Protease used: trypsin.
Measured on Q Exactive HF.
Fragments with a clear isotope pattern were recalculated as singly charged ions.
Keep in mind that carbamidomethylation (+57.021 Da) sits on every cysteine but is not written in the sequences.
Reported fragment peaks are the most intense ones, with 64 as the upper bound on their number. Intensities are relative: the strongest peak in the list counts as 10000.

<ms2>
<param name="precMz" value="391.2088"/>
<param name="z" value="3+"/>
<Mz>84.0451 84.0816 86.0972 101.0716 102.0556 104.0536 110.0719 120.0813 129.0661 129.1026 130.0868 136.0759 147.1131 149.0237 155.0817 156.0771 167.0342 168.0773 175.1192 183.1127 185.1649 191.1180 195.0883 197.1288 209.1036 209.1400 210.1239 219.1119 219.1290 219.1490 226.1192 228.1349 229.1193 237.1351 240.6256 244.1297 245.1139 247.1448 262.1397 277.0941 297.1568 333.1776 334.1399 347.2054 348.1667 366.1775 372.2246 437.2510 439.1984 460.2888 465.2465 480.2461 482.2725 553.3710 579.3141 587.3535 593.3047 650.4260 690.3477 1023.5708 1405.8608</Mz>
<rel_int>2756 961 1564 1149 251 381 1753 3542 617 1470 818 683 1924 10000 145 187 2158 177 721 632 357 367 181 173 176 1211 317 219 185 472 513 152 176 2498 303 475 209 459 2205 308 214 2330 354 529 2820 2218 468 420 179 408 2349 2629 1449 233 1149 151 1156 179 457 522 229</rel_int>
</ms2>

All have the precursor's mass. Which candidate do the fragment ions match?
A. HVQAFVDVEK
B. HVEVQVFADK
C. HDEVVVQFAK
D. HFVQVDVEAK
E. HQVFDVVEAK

B: HVEVQVFADK. Tally of matched b and y ions: 2 for A, 11 for B, 3 for C, 1 for D and 1 for E.

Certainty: secure, 99%
Interpreted peaks: 147.1131 (y1 +K), 262.1397 (y2 +D), 333.1776 (y3 +A), 480.2461 (y4 +F), 240.6256 (y4(2+)), 579.3141 (y5 +V), 237.1351 (b2 +HV), 366.1775 (b3 +E), 465.2465 (b4 +V), 593.3047 (b5 +Q), 297.1568 (b5(2+)), 129.1026 (y1-18), 130.0868 (y1-17), 244.1297 (y2-18), 245.1139 (y2-17), 690.3477 (y6-17), 348.1667 (b3-18), 209.1400 (a2), 437.2510 (a4), 191.1180 (int(FA-28)), 219.1119 (int(FA)), 219.1490 (int(VF-28)), 228.1349 (int(VQ)), 229.1193 (int(VE)), 247.1448 (int(VF)), 334.1399 (int(FAD)), 84.0451 (immonium E-18), 84.0816 (immonium K-17), 101.0716 (immonium Q), 102.0556 (immonium E), 110.0719 (immonium H), 120.0813 (immonium F)